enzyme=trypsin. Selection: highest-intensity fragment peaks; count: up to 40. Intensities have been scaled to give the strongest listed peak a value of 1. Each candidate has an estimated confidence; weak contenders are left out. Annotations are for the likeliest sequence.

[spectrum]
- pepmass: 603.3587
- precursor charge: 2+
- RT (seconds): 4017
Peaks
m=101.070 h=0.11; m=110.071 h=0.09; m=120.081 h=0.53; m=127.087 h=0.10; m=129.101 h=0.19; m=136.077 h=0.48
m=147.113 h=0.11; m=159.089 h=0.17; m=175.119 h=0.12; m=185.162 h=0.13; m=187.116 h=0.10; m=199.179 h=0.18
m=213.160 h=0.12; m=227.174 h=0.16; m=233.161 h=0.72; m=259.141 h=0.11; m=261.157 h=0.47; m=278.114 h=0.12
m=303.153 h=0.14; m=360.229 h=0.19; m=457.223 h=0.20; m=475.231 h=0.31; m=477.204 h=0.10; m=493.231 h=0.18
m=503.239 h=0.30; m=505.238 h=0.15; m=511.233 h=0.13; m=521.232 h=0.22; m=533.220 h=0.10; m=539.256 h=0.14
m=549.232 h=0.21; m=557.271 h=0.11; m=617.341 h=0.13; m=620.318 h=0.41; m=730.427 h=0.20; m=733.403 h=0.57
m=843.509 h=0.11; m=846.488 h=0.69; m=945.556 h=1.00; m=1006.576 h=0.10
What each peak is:
175.119	y1
620.318	y5
733.403	y6
846.488	y7
945.556	y8
261.157	b2
360.229	b3
233.161	a2
199.179	internal LI-CO
213.160	internal IV
227.174	internal LI
120.081	imm(F)
Suggested sequence: FIVLISNLMR
Conf.: near certain
Mods: none
Calculated monoisotopic mass: 1204.7002 Da
Precursor mass error: +2.2 ppm
Intensity explained: 53%
Backbone bonds with an ion: 5 of 9
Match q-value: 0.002
Neutral mass: 1204.703 Da
Specificity: one end was not made by the enzyme